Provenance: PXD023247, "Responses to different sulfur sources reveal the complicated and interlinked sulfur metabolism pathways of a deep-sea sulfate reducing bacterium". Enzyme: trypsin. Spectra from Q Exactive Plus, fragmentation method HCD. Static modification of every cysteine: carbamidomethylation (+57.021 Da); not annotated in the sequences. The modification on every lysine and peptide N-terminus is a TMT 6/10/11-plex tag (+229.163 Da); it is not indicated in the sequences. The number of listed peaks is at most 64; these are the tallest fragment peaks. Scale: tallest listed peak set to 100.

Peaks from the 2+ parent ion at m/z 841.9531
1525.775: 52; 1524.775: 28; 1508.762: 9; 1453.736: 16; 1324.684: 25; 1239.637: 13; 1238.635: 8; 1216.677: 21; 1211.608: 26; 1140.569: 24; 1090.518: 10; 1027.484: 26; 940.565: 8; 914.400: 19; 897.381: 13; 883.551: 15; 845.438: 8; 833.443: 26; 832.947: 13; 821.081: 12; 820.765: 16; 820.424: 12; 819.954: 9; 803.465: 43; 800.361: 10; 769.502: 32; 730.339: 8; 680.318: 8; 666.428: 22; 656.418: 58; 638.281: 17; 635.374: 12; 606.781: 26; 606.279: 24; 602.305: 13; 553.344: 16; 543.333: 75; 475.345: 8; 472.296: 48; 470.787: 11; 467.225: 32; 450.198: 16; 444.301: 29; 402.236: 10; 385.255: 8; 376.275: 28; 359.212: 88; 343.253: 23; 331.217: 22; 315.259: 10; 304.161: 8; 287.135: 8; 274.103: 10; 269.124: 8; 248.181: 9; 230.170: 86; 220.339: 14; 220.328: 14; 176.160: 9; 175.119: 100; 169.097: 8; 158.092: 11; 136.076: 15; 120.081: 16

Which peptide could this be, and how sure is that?
ELAIINGFEYER
Probability correct: 99%

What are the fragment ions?
immonium F	120.08
immonium Y	136.08
y1-NH3+	158.09
y1+	175.12
whole tag	230.17
y2-NH3+	287.14
y2+	304.16
a1+	331.22
b1+	359.21
a2+	444.30
y3-NH3+	450.20
y3+	467.23
b2+	472.30
b3+	543.33
b4+	656.42
b5+	769.50
y6+	800.36
precursor-H2O++	832.95
precursor-NH3++	833.44
b6+	883.55
y7-NH3+	897.38
y7+	914.40
b7+	940.57
y8+	1027.48
y9+	1140.57
y10+	1211.61
b9+	1216.68
y11+	1324.68

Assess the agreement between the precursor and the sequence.
Since the calculated m/z is 841.9512, the error works out to +2.3 ppm.